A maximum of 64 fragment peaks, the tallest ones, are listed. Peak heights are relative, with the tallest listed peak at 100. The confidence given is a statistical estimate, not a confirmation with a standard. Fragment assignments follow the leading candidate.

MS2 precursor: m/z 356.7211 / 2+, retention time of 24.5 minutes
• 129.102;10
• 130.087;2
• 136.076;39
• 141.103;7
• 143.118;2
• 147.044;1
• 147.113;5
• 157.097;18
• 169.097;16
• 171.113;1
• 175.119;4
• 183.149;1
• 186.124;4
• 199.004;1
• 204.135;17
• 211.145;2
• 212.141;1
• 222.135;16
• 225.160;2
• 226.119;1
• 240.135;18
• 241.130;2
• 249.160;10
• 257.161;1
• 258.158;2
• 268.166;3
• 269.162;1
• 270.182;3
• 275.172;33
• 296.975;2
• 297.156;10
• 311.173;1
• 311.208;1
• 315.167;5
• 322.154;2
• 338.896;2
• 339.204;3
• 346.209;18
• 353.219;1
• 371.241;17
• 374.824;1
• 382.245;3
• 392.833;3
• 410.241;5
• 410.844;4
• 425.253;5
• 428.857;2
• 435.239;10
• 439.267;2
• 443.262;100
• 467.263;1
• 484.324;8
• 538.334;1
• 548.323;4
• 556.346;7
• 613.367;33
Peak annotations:
  147.11 y1 +K
  204.14 y2 +G
  275.17 y3 +A
  346.21 y4 +A
  443.26 y5 +P
  222.14 y5(2+)
  556.35 y6 +L
  613.37 y7 +G
  157.10 b2 +VG
  270.18 b3 +L
  130.09 y1-NH3
  186.12 y2-H2O
  257.16 y3-H2O
  548.32 b7-H2O
  129.10 a2
  141.10 internal-PA-CO
  143.12 internal-GL-CO
  169.10 internal-PA
  171.11 internal-GL
  183.15 internal-LP-CO
  211.15 internal-LP
  240.14 internal-PAA
  268.17 internal-GLP
  297.16 internal-PAAG
  339.20 internal-GLPA
  353.22 internal-LPAA
Proposed peptide: VGLPAAGK
ID confidence: high, 99%
Close rivals: none
Mass error: -0.4 ppm; Explained intensity: 71%; Bonds covered: 7 of 7; Source protein: Heterogeneous nuclear ribonucleoprotein U-like protein 1 (HNRNPUL1, Q9BUJ2); Order not fixed by the main ion series: none

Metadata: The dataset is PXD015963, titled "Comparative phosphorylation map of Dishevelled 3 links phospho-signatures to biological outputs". The specimen is from Homo sapiens. Conditions of this sample: strain: HEK293T; material: cells, anti-FLAG immunoprecipitate (DVL3 gel band); genotype: FLAG-DVL3 overexpression; treatment: PLK1 co-expression; extract: unenriched digest. The peptides come from proteins digested with trypsin. Instrument used: LTQ Orbitrap Elite. Fragmentation used: HCD.